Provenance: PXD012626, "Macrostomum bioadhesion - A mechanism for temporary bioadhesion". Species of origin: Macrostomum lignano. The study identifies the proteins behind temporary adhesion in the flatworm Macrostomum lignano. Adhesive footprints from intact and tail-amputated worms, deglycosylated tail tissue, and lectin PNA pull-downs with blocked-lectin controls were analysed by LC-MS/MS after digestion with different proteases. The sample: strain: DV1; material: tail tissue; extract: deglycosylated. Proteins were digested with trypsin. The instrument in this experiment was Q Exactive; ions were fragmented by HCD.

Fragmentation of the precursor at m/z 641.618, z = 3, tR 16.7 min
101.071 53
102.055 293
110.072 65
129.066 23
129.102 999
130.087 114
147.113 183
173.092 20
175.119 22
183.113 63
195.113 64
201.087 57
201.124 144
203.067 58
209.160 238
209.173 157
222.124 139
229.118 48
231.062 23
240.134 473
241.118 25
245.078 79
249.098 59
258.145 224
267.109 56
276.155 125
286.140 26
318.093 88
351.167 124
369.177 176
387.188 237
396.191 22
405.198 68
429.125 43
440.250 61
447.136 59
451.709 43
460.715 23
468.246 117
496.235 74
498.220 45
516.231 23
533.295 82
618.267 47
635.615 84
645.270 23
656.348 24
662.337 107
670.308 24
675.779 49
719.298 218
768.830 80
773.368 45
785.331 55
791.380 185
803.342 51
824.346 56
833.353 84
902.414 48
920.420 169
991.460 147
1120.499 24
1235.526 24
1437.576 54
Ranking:
* EKEVSDDEAEEEKEEK, probability 0.99
Mods: none
Calculated mass: 1921.8276 Da
Cleavages seen: 14 of 15
Residues the ladder does not order: E1-K2
Assigned peaks:
147.113 → y1
276.155 → y2
405.198 → y3
533.295 → y4
662.337 → y5
791.380 → y6
396.191 → y6++
920.420 → y7
460.715 → y7++
991.460 → y8
496.235 → y8++
1120.499 → y9
1235.526 → y10
618.267 → y10++
675.779 → y11++
1437.576 → y12
719.298 → y12++
768.830 → y13++
833.353 → y14++
258.145 → b2
387.188 → b3
803.342 → b7
824.346 → b14++
129.102 → y1-H2O
130.087 → y1-NH3
773.368 → y6-H2O
902.414 → y7-H2O
451.709 → y7-H2O++
240.134 → b2-H2O
241.118 → b2-NH3
369.177 → b3-H2O
468.246 → b4-H2O
670.308 → b6-H2O
785.331 → b7-H2O
102.055 → a1
635.615 → precursor-H2O+++
173.092 → int EA-CO
201.087 → int EA
201.124 → int EV-CO
203.067 → int SD
229.118 → int EV
231.062 → int DD
245.078 → int DE
318.093 → int SDD
447.136 → int SDDE
516.231 → int EEEK